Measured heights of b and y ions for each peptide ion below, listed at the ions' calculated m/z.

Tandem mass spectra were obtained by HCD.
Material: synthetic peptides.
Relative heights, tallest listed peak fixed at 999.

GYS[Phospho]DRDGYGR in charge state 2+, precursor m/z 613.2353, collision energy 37
• 175.119=370 [y1]
• 221.092=90 [b2]
• 232.140=120 [y2]
• 362.180=949 [y6^2]
• 395.204=60 [y3]
• 419.694=290 [y7^2]
• 452.225=999 [y4]
• 567.252=460 [y5]
• 723.353=30 [y6]

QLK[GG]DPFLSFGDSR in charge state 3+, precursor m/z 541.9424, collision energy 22
• 242.150=30 [b2]
• 262.151=130 [y2]
• 291.138=90 [y5^2]
• 334.654=130 [y6^2]
• 377.178=30 [y3]
• 391.196=140 [y7^2]
• 422.222=90 [b6^2]
• 434.199=410 [y4]
• 478.764=190 [b7^2]
• 513.256=140 [y9^2]
• 522.280=80 [b8^2]
• 581.268=360 [y5]
• 595.814=20 [b9^2]
• 599.315=70 [b4]
• 668.300=999 [y6]
• 691.839=90 [y11^2]
• 748.381=20 [y12^2]
• 781.384=260 [y7]
• 843.436=100 [b6]
• 956.520=60 [b7]

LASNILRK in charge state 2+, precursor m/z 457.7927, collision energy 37
• 147.113=50 [y1]
• 185.128=350 [b2]
• 272.160=30 [b3]
• 303.214=90 [y2]
• 322.216=40 [y5^2]
• 365.732=140 [y6^2]
• 386.203=50 [b4]
• 401.251=70 [y7^2]
• 416.298=270 [y3]
• 529.382=240 [y4]
• 643.425=250 [y5]
• 730.457=999 [y6]
• 801.494=599 [y7]

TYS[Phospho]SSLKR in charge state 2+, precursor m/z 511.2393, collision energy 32
• 175.119=480 [y1]
• 252.169=20 [y4^2]
• 265.118=519 [b2]
• 295.685=40 [y5^2]
• 303.214=140 [y2]
• 379.184=150 [y6^2]
• 416.298=160 [y3]
• 432.117=70 [b3]
• 460.716=40 [y7^2]
• 503.330=400 [y4]
• 590.362=999 [y5]
• 757.360=539 [y6]

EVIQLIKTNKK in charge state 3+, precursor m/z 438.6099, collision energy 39
• 147.113=562 [y1]
• 229.118=104 [b2]
• 275.208=250 [y2]
• 309.700=146 [y5^2]
• 366.242=125 [y6^2]
• 389.251=312 [y3]
• 422.784=125 [y7^2]
• 486.814=104 [y8^2]
• 490.298=958 [y4]
• 543.356=42 [y9^2]
• 583.345=62 [b5]
• 618.393=999 [y5]
• 696.429=42 [b6]
• 731.477=687 [y6]
• 844.561=458 [y7]
• 972.620=83 [y8]

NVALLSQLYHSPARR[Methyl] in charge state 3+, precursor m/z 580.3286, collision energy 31
• 189.135=40 [y1]
• 214.119=140 [b2]
• 285.156=100 [b3]
• 398.240=20 [b4]
• 507.286=30 [y8^2]
• 571.315=40 [y9^2]
• 614.831=240 [y10^2]
• 662.356=10 [b12^2]
• 671.373=280 [y11^2]
• 726.414=20 [b7]
• 727.915=340 [y12^2]
• 763.434=999 [y13^2]
• 812.968=10 [y14^2]

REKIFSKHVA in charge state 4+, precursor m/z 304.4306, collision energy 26
• 189.123=150 [y2]
• 207.627=20 [b3^2]
• 264.169=210 [b4^2]
• 271.158=40 [y5^2]
• 286.151=450 [b2]
• 326.182=270 [y3]
• 337.703=50 [b5^2]
• 342.866=120 [b8^3]
• 344.692=370 [y6^2]
• 375.889=50 [b9^3]
• 401.235=100 [y7^2]
• 414.246=999 [b3]
• 445.266=150 [b7^2]
• 454.277=100 [y4]
• 513.796=100 [b8^2]
• 527.330=120 [b4]
• 541.309=330 [y5]
• 674.398=50 [b5]
• 688.378=180 [y6]
• 761.430=70 [b6]
• 889.525=140 [b7]

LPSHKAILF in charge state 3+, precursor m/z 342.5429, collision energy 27
• 166.086=999 [y1]
• 211.144=160 [b2]
• 279.170=200 [y2]
• 282.169=10 [b5^2]
• 317.687=320 [b6^2]
• 364.726=70 [y6^2]
• 374.229=679 [b7^2]
• 408.242=80 [y7^2]
• 430.771=30 [b8^2]
• 435.235=30 [b4]
• 456.769=400 [y8^2]
• 591.386=50 [y5]
• 634.367=569 [b6]
• 728.445=80 [y6]
• 747.451=430 [b7]
• 815.477=90 [y7]

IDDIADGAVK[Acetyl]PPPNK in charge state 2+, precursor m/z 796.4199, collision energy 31
• 229.118=80 [b2]
• 261.156=20 [y2]
• 344.145=460 [b3]
• 358.208=100 [y3]
• 455.261=260 [y4]
• 457.229=30 [b4]
• 528.266=20 [b5]
• 552.314=999 [y5]
• 722.420=140 [y6]
• 771.352=30 [b8]
• 821.488=50 [y7]
• 870.420=10 [b9]
• 892.525=30 [y8]
• 949.547=100 [y9]
• 1064.573=130 [y10]
• 1135.611=170 [y11]
• 1248.695=10 [y12]
• 1363.722=10 [y13]

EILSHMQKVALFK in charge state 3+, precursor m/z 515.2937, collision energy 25
• 147.113=120 [y1]
• 243.134=120 [b2]
• 294.181=40 [y2]
• 478.302=120 [y4]
• 482.786=80 [y8^2]
• 551.315=200 [y9^2]
• 577.371=120 [y5]
• 594.832=639 [y10^2]
• 651.374=999 [y11^2]
• 699.384=40 [b12^2]

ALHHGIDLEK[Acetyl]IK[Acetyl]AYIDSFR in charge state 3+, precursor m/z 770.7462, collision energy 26
• 175.119=30 [y1]
• 322.187=80 [y2]
• 409.219=140 [y3]
• 459.246=40 [b4]
• 493.756=50 [b9^2]
• 516.268=30 [b5]
• 521.272=210 [y8^2]
• 524.246=320 [y4]
• 577.814=40 [y9^2]
• 578.809=999 [b10^2]
• 629.352=100 [b6]
• 635.351=160 [b11^2]
• 637.330=320 [y5]
• 662.867=130 [y10^2]
• 720.404=579 [b12^2]
• 744.379=130 [b7]
• 755.922=310 [b13^2]
• 800.394=739 [y6]
• 837.454=50 [b14^2]
• 857.463=50 [b8]
• 871.431=909 [y7]
• 986.505=170 [b9]
• 1041.536=819 [y8]
• 1154.620=260 [y9]
• 1156.611=260 [b10]
• 1269.695=190 [b11]

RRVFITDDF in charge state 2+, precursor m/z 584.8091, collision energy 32
• 166.086=110 [y1]
• 280.177=30 [b4^2]
• 281.113=70 [y2]
• 313.210=20 [b2]
• 336.719=30 [b5^2]
• 387.243=30 [b6^2]
• 444.756=949 [b7^2]
• 497.188=20 [y4]
• 502.270=999 [b8^2]
• 559.346=10 [b4]

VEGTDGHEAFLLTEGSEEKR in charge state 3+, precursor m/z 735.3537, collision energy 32
• 175.119=200 [y1]
• 229.118=360 [b2]
• 286.140=60 [b3]
• 303.214=210 [y2]
• 324.669=30 [y5^2]
• 353.180=100 [y6^2]
• 387.187=30 [b4]
• 413.172=20 [b8^2]
• 417.701=80 [y7^2]
• 432.257=70 [y3]
• 448.691=50 [b9^2]
• 468.225=240 [y8^2]
• 502.214=20 [b5]
• 522.225=70 [b10^2]
• 524.767=120 [y9^2]
• 561.299=90 [y4]
• 578.767=40 [b11^2]
• 581.309=30 [y10^2]
• 648.331=140 [y5]
• 654.843=20 [y11^2]
• 685.833=40 [b13^2]
• 705.353=819 [y6]
• 754.883=30 [y13^2]
• 823.413=50 [y14^2]
• 825.337=50 [b8]
• 834.395=549 [y7]
• 851.923=130 [y15^2]
• 896.374=160 [b9]
• 909.437=60 [y16^2]
• 935.443=999 [y8]
• 959.961=30 [y17^2]
• 988.471=500 [y18^2]
• 1015.471=50 [b19^2]
• 1043.443=440 [b10]
• 1048.527=350 [y9]
• 1052.993=130 [y19^2]
• 1156.527=430 [b11]
• 1161.611=150 [y10]
• 1269.611=70 [b12]
• 1308.679=90 [y11]
• 1379.717=80 [y12]
• 1508.759=60 [y13]